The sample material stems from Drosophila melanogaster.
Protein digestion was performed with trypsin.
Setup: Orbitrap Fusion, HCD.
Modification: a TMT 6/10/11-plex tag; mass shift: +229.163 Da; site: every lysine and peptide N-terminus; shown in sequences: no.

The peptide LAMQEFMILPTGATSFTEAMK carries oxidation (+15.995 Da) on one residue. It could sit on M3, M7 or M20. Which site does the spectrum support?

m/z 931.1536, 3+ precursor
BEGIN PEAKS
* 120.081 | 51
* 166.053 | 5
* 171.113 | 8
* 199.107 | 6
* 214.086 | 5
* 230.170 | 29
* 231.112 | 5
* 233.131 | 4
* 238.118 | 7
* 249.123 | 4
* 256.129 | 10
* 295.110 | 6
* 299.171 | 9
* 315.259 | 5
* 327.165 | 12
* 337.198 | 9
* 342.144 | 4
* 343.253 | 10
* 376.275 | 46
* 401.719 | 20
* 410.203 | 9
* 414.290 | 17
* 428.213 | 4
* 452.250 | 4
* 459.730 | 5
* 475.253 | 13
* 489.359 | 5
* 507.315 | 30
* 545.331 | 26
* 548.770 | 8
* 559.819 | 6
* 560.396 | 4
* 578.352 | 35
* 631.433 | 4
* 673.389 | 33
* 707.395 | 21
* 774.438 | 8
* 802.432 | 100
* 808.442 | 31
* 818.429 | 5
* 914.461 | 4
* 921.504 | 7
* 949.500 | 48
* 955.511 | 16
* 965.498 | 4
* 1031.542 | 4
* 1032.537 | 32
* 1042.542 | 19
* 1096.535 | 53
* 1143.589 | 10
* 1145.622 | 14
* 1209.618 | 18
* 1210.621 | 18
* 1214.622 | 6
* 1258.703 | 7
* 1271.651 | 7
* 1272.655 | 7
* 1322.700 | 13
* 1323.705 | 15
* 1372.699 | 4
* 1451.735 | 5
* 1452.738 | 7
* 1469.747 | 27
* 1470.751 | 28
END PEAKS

Modification at M7 explains b4+ at 673.389, b5+ at 802.432 and b6+ at 949.500; modification at M3 does not. ion(s): y3+ at 578.352, y5+ at 808.442 and b7+ at 1096.535 | fits: M7 | does not fit: M20. M7 bears the modification, and the peptide is LAMQEFM[+15.9949]ILPTGATSFTEAMK.

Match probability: 0.99
Fragment ions: {"b5+": 802.432, "b7+": 1096.535, "immonium F": 120.081, "b6+": 949.500, "y1+": 376.275, "y3+": 578.352, "b4+": 673.389, "b7-CH4SO+": 1032.537, "y5+": 808.442, "y2+": 507.315, "tag ion": 230.170, "y12+ iso1": 1470.751, "y12+": 1469.747, "b3+": 545.331, "y4+": 707.395, "y7+": 1042.542, "b8+ iso1": 1210.621, "b8+": 1209.618, "b2+": 414.290, "y6+": 955.511, "b9+ iso1": 1323.705, "b8-CH4SO+": 1145.622, "b9+": 1322.700, "int(PTGA)": 327.165, "b1+": 343.253, "int(PTG)": 256.129, "y8+": 1143.589, "int(PT-CO)": 171.113, "a5+": 774.438, "b9-CH4SO+": 1258.703, "y12-H2O+ iso1": 1452.738, "a6+": 921.504, "int(PTG-H2O)": 238.118, "y10+ iso1": 1272.655, "y10+": 1271.651, "int(FM[+15.9949])": 295.110, "y9+": 1214.622, "int(PT)": 199.107, "y12-H2O+": 1451.735, "a1+": 315.259, "int(FT-H2O)": 231.112, "int(PTGAT)": 428.213, "y11+": 1372.699, "int(FT)": 249.123}